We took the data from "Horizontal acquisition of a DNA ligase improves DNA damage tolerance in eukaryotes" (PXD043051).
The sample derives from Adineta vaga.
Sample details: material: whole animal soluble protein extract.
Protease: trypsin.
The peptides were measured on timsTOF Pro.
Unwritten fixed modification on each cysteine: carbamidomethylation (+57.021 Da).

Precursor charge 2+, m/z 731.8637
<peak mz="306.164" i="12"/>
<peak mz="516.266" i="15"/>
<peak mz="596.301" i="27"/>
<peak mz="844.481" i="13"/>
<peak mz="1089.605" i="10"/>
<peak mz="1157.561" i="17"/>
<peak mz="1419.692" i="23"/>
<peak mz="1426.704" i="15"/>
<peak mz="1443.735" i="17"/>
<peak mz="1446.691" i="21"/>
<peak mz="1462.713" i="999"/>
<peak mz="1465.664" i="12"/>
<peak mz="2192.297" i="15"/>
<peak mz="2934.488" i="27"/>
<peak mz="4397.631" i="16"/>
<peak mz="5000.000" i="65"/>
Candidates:
#1 LRDEITWNEMR (0.60)
Measured neutral mass: 1461.713 Da
Identified fragments:
| m/z | ion |
|---|---|
| 1462.713 | precursor |
| 1157.561 | b9 |
| 306.164 | y2 |